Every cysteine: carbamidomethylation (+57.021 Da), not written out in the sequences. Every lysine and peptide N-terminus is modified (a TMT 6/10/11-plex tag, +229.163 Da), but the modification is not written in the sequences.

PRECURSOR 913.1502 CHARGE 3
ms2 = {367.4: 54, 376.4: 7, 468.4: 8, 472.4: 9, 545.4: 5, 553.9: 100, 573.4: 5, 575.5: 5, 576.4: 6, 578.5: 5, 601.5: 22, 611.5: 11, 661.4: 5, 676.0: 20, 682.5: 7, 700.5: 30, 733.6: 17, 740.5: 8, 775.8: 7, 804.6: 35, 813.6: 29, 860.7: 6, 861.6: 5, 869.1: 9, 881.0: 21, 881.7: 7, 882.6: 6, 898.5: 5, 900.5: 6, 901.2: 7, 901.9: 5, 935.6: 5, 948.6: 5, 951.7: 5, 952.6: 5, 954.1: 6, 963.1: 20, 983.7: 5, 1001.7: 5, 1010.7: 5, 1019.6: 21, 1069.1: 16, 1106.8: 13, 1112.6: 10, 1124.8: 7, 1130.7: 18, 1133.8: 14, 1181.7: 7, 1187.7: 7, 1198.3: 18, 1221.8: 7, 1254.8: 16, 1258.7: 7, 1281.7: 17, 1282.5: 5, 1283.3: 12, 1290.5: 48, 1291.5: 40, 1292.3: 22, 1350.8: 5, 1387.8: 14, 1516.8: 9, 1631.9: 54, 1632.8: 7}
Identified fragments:
376.4 y1 +K
733.6 y2 +K
367.4 y2^2+
935.6 y4 +SD
468.4 y4^2+
1106.8 y6 +GN
553.9 y6^2+
1221.8 y7 +N[+0.9840]
611.5 y7^2+
1350.8 y8 +E
676.0 y8^2+
740.5 y9^2+ +E
804.6 y11^2+ +GA
869.1 y12^2+ +E
963.1 y14^2+ +ST
1019.6 y15^2+ +L
1069.1 y16^2+ +V
1133.8 y17^2+ +E
1198.3 y18^2+ +E
472.4 b2 +LE
601.5 b3 +E
700.5 b4 +V
813.6 b5 +L
900.5 b6 +S
1001.7 b7 +T
1130.7 b8 +E
1187.7 b9 +G
1258.7 b10 +A
1387.8 b11 +E
1516.8 b12 +E
1631.9 b13 +N[+0.9840]
901.9 b15^2+ +GN
1181.7 b18^2+ +SDK
954.1 y14-H2O^2+
1010.7 y15-H2O^2+
1124.8 y17-H2O^2+
682.5 b4-H2O
983.7 b7-H2O
1112.6 b8-H2O
573.4 a3
1632.8 b13 isotope
Best match: LEEVLSTEGAEEN[+0.9840]GNSDKK
Match confidence: 0.98
Other candidates: none
Calculated mass: 2736.4274 Da; Mass error: +0.5 ppm; Explained intensity: 71%; Cleavages seen: 16 of 18; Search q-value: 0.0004; From protein: Protein phosphatase 1G (PPM1G, O15355); Protein's organism: Homo sapiens

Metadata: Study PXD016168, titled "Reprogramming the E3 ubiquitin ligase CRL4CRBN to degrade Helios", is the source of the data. organism=Homo sapiens. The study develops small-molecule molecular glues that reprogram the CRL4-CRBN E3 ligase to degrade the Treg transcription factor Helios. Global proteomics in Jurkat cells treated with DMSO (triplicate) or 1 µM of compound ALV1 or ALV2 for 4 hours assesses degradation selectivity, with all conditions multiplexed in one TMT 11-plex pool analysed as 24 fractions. Sample details: run type: fraction series; strain: Jurkat; material: cells; health: T-cell acute lymphoblastic leukemia cell line; time: 4 hours; tmt channels: vehicle (DMSO) x3, ALV1 1 µM, ALV2 1 µM; fraction: 22. Proteins were proteolysed with trypsin. Instrument: Orbitrap Fusion Lumos, CID. Fragment masses are of low resolution, good to about 0.5 m/z.